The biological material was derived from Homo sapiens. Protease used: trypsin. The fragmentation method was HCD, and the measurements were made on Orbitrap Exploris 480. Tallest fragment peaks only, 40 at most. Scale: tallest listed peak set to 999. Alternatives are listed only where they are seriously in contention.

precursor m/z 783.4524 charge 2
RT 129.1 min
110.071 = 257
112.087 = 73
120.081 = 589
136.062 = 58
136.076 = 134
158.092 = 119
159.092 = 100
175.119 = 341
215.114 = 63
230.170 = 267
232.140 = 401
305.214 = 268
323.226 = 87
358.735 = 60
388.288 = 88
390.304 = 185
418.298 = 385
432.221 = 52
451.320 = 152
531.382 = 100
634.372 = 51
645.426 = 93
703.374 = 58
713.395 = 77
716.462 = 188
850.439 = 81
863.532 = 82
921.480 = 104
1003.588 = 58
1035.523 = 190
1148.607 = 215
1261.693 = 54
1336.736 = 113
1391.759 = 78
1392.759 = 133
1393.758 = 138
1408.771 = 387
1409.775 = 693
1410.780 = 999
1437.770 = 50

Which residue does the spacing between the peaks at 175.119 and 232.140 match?
Peak-to-peak difference 57.021; matches glycine (G), residue mass 57.021.

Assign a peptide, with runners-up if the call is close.
[TMTpro]-LINAFASLAEGR
Reliability: 99%

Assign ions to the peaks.
- imm. R-NH3, 112.087
- imm. F, 120.081
- y1-NH3, 158.092
- y1, 175.119
- y2-NH3, 215.114
- y2, 232.140
- tag ion, 305.214
- a1, 390.304
- b1, 418.298
- y4, 432.221
- b2, 531.382
- b3, 645.426
- y7, 703.374
- b4, 716.462
- y8, 850.439
- b5, 863.532
- y9, 921.480
- b7-H2O, 1003.588
- y10, 1035.523
- y11, 1148.607

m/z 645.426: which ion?
The peak at m/z 645.426 is b3: the first 3 residues (LIN), charge 1+.

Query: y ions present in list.
y1, y2, y4, y7, y8, y9, y10 and y11.

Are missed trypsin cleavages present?
None present.

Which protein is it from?
LisH domain-containing protein ARMC9 (ARMC9, Q7Z3E5), residues 394 to 405.